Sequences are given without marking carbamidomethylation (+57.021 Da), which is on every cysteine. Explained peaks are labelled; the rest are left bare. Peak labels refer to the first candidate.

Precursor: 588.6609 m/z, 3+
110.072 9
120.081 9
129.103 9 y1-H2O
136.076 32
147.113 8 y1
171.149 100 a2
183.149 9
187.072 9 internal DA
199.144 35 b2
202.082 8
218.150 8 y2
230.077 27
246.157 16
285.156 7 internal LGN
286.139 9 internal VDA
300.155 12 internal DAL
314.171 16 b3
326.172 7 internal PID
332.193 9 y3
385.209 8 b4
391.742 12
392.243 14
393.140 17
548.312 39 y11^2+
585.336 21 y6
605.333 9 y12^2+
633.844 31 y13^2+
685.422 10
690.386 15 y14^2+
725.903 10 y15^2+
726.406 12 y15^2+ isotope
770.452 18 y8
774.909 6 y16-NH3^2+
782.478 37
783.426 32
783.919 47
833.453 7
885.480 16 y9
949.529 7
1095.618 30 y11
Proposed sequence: VVDALGNPIDGKGPVNAK (99%)
Molecular formula: C77H130N22O25
Calculated monoisotopic mass: 1762.9577 Da
Precursor mass error: +1.8 ppm
Explained intensity: 60%
Backbone bonds with an ion: 12 of 17
Protein's organism: Burkholderia thailandensis
Residues whose order the peaks leave open: P8-I9, G11-K12, G13-V15

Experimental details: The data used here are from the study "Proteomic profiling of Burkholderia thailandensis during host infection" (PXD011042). Species in the dataset: Homo sapiens and Burkholderia thailandensis. Recorded for this sample: extract: total lysate (input); fraction: gel band 10. Enzyme used for proteolysis: trypsin. These spectra were measured on Q Exactive.